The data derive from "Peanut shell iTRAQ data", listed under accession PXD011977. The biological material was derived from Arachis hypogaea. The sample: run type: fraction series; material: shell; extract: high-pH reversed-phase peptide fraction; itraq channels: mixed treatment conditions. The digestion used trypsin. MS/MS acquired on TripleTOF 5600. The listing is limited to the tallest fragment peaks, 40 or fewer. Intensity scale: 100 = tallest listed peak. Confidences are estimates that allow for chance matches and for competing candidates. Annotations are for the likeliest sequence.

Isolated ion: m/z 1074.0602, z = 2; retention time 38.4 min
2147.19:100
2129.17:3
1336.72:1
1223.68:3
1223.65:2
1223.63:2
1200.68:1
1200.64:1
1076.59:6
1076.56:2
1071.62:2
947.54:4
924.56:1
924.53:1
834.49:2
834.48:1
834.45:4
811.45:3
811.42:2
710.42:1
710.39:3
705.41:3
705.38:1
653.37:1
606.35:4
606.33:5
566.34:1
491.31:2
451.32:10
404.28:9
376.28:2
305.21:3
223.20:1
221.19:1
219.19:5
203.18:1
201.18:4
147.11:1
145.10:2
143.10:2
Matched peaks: 451.32 (y1+ +K(+304.21)), 566.34 (y2+ +D), 653.37 (y3+ +S), 710.39 (y4+ +G), 811.45 (y5+ +T), 924.53 (y6+ +L), 1071.62 (y7+ +F), 1200.64 (y8+ +E), 404.28 (b1+ +(+304.21)-V), 491.31 (b2+ +S), 606.33 (b3+ +D), 705.41 (b4+ +V), 834.45 (b5+ +E), 947.54 (b6+ +L), 1076.59 (b7+ +E), 1223.65 (b8+ +F), 1336.72 (b9+ +L), 376.28 (a1+)
Candidates:
#1 (+304.21)-VSDVELEFLTGSDK(+304.21) | 99%
Modifications: an iTRAQ 8-plex tag on the N-terminus and an iTRAQ 8-plex tag on K14 | Calculated monoisotopic mass: 2146.1619 Da | Intensity explained: 29% | Backbone bonds with an ion: 13 of 13 | From protein: fructokinase (Ahy_A08g039047, A0A445BV50) | Position in protein: 205-218 | Observed mass: 2146.106 Da